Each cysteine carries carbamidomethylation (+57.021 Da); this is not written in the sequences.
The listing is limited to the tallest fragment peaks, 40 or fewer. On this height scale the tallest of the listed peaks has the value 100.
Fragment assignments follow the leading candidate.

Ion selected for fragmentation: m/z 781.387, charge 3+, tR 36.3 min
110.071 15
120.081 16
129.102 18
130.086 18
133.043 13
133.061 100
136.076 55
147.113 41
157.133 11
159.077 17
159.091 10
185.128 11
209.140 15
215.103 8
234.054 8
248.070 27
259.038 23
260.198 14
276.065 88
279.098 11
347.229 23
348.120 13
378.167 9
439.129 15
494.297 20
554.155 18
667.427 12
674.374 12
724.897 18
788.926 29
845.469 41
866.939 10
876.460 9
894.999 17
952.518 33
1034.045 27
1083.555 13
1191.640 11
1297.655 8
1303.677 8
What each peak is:
- 147.113: y1+ +K
- 260.198: y2+ +I
- 347.229: y3+ +S
- 494.297: y4+ +F
- 1191.640: y12+
- 674.374: y13++ +R
- 724.897: y14++ +T
- 788.926: y15++ +Q
- 845.469: y16++ +L
- 894.999: y17++ +V
- 952.518: y18++ +D
- 1034.045: y19++ +Y
- 276.065: b2+ +DC
- 439.129: b3+ +Y
- 554.155: b4+ +D
- 129.102: y1-H2O+
- 130.086: y1-NH3+
- 248.070: a2+
- 215.103: int(DV)
- 279.098: int(YD)
- 378.167: int(YDV)
- 120.081: F immonium
- 133.043: C(cam) immonium
- 136.076: Y immonium
Best hit: DCYDVLQTRPSGAQSGIFSIK
Estimated probability: 0.99
Chemical formula: C101H160N28O34S
Theoretical neutral mass: 2341.1372 Da
Share of listed intensity explained: 67%
Cleavages seen: 12 of 20
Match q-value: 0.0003
Measured neutral mass: 2341.139 Da
Order taken from the database: D1-C2, P10-I17

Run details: Proteolysis was carried out with trypsin. Run on Q Exactive.